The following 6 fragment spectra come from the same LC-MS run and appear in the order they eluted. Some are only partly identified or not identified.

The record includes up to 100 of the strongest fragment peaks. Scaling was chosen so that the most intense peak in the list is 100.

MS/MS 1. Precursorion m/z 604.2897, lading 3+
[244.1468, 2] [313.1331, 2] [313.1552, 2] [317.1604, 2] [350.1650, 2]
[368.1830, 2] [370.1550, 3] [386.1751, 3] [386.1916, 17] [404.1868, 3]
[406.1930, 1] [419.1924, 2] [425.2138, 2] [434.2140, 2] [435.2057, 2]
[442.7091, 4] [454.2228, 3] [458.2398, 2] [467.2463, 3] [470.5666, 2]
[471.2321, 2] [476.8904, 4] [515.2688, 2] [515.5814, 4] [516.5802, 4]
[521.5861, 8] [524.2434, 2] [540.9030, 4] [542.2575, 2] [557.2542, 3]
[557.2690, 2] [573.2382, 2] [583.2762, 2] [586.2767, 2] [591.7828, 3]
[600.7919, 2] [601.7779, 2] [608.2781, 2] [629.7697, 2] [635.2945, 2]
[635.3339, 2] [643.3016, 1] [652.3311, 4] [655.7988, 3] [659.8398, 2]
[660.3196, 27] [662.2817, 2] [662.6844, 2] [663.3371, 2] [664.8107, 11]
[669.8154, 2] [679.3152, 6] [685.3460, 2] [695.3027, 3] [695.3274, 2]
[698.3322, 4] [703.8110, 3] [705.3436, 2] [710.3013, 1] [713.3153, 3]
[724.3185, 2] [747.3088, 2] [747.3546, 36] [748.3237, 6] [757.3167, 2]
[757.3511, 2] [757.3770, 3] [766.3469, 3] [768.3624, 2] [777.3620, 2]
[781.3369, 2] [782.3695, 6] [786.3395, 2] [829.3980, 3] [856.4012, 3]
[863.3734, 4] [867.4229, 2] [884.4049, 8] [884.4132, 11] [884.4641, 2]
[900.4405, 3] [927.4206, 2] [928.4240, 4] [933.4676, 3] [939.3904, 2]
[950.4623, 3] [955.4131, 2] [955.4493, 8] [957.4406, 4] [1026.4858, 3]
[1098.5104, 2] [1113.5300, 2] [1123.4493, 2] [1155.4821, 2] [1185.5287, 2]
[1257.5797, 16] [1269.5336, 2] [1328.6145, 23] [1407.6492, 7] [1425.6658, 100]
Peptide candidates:
#1 TFHPAGSSAAHSGHYQR (99%)
Fragment matches: 386.18 -> b3, 442.71 -> y7^2, 557.27 -> y10^2, 586.28 -> y4-NH3, 591.78 -> y11-H2O^2, 643.30 -> y5-NH3, 655.80 -> y13-H2O^2, 660.32 -> y5, 664.81 -> y13^2, 698.33 -> b7, 747.35 -> y6, 856.40 -> b9, 884.41 -> y7, 927.42 -> b10, 955.45 -> y8, 1026.49 -> y9, 1113.53 -> y10, 1257.58 -> y12, 1328.61 -> y13, 1407.65 -> y14-H2O, 1425.67 -> y14

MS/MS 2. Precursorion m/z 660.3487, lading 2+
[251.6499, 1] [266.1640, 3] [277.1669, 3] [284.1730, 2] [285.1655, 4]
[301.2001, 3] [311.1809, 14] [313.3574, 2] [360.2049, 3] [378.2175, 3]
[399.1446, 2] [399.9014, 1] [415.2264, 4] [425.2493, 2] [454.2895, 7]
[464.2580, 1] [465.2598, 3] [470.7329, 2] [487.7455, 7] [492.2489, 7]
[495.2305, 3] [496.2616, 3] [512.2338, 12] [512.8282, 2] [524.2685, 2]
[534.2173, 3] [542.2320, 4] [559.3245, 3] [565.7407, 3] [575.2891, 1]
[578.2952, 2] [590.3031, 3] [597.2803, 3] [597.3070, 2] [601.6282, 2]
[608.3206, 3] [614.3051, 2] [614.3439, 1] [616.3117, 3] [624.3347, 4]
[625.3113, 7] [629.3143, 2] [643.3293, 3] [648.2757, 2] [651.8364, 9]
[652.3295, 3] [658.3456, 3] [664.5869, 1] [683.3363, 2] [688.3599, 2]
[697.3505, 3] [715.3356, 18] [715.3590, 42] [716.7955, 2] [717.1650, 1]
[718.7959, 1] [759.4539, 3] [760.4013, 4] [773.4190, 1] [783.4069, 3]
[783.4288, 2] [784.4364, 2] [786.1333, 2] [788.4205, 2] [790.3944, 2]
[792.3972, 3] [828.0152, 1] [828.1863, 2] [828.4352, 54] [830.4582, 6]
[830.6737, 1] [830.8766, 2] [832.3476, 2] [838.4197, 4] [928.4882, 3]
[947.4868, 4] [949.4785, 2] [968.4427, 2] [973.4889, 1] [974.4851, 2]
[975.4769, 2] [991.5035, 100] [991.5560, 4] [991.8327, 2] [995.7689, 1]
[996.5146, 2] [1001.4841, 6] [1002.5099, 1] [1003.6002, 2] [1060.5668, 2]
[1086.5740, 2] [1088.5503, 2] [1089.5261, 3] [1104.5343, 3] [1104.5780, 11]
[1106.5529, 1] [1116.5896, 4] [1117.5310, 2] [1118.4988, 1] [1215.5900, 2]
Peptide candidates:
#1 NTLYITC[Carbamidomethyl]H[Carbamidomethyl]LK (70%)
Fragment matches: 487.75 -> y7-NH3^2, 492.25 -> b4, 496.26 -> y7^2, 578.30 -> b9-H2O^2, 597.28 -> y4-NH3, 614.31 -> y4, 651.84 -> parent-NH3^2, 688.36 -> b6-H2O, 697.35 -> y5-H2O, 715.36 -> y5, 828.44 -> y6, 973.49 -> y7-H2O, 974.49 -> y7-NH3, 991.50 -> y7, 1086.57 -> y8-H2O, 1104.58 -> y8

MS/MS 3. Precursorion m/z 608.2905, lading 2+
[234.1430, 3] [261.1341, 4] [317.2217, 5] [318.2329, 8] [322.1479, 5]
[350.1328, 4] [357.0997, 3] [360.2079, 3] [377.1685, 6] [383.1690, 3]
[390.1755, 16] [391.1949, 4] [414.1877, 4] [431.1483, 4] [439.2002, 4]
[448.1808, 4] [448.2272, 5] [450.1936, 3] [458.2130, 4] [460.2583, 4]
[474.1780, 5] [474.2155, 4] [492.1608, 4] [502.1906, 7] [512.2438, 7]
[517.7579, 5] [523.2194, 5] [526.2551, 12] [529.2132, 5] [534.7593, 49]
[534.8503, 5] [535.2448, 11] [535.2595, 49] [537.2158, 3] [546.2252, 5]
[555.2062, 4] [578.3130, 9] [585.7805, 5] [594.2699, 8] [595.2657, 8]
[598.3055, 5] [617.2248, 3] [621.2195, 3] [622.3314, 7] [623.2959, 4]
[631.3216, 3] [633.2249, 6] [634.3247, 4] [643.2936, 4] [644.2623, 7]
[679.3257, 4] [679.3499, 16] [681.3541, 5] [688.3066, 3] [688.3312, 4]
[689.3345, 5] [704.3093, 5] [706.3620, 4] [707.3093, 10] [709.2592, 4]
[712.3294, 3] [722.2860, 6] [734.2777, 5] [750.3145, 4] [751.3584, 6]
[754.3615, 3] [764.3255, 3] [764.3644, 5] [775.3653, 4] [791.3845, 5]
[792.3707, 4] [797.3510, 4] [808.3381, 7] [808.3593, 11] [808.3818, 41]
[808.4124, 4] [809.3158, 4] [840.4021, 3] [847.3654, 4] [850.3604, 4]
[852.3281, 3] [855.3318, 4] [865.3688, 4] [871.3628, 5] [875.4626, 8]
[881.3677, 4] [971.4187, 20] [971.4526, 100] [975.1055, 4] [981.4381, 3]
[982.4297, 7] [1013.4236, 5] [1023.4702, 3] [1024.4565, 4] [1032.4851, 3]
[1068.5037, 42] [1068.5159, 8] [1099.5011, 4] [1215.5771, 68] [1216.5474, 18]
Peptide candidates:
#1 FPYETC[Carbamidomethyl]TIK[Carbamidomethyl] (40%)
#2 FPYE[Carbamidomethyl]TC[Carbamidomethyl]TIK (10%)
Same sequence; the site is what is uncertain.
Fragment matches (best match): 317.22 -> y2, 390.18 -> b3-H2O, 534.76 -> y8^2, 535.26 -> y8^2 isotope, 679.35 -> y5, 808.38 -> y6, 881.37 -> b7-H2O, 971.45 -> y7, 1068.50 -> y8, 1215.58 -> parent

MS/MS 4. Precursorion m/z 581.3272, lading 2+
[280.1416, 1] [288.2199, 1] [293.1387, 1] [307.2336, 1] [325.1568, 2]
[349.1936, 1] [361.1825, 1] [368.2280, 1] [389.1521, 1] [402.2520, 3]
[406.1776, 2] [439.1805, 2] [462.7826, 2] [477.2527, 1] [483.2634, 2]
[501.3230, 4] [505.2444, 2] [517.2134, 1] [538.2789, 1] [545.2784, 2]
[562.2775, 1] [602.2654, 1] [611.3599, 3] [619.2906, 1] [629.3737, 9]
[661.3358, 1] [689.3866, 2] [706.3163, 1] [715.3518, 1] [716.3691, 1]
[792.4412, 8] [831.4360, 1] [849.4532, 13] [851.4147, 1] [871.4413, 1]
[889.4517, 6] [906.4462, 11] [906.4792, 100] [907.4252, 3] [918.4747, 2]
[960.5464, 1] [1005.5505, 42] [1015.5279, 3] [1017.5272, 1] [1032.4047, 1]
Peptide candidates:
#1 [Carbamidomethyl]-VVGGYQVNIR (90%)
Fragment matches: 402.25 -> y3, 501.32 -> y4, 505.24 -> internal YQVN, 629.37 -> y5, 661.34 -> b6, 792.44 -> y6, 849.45 -> y7, 889.45 -> y8-NH3, 906.48 -> y8, 1005.55 -> y9

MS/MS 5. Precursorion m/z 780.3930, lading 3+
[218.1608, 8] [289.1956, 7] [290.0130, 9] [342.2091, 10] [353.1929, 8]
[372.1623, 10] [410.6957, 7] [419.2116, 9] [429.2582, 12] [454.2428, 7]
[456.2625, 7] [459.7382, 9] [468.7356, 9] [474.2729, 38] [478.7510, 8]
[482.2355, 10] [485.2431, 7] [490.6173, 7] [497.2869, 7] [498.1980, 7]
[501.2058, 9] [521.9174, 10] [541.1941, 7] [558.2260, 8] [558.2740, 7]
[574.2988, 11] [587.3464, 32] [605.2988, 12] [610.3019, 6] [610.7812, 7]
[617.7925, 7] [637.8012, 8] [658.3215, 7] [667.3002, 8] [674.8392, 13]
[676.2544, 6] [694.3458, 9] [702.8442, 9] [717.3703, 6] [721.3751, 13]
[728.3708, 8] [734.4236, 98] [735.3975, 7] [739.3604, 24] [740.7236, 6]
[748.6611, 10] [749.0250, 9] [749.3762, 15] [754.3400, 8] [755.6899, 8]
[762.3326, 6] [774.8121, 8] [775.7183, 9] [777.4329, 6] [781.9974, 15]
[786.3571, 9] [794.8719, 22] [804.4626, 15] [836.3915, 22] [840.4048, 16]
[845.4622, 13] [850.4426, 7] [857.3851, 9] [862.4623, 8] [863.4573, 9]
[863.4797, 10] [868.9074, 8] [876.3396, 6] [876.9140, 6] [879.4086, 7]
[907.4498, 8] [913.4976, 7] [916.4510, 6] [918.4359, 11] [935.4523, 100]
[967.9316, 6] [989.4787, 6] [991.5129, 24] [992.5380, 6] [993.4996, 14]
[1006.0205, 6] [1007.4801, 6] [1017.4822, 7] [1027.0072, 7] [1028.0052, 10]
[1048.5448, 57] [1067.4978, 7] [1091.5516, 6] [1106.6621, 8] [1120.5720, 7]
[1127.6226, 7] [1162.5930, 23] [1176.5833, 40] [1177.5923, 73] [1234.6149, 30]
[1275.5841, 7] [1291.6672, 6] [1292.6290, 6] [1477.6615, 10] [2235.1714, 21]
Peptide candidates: no reliable match

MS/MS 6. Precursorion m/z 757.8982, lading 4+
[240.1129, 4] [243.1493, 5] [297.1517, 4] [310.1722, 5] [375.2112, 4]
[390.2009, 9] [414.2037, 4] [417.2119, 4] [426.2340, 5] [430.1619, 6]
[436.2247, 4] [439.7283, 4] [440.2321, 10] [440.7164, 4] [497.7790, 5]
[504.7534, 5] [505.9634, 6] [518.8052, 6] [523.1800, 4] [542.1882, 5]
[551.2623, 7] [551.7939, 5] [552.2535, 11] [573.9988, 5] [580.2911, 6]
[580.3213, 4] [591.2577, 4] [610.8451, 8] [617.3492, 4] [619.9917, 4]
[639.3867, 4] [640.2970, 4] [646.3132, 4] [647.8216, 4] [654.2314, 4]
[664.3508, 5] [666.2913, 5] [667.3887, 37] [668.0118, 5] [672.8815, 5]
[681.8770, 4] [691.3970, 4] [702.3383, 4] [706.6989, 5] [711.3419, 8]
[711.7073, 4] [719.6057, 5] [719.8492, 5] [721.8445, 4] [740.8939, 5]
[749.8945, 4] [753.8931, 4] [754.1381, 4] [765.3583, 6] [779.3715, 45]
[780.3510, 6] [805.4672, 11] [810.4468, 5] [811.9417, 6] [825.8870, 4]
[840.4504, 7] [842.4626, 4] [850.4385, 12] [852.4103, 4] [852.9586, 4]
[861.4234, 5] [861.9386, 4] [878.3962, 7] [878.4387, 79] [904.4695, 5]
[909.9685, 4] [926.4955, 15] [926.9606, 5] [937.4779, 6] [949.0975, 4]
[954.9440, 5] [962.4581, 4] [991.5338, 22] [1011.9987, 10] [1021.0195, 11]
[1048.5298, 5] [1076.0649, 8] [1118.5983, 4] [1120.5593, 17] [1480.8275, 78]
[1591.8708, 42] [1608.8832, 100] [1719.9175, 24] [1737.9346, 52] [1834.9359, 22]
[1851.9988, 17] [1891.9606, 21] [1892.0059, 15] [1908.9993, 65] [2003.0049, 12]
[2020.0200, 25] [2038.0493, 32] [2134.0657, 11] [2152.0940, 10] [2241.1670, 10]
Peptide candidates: not identified

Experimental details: The analysed material came from Mus musculus. Sample details: material: zona pellucida from MII oocytes. The proteins had been digested by trypsin.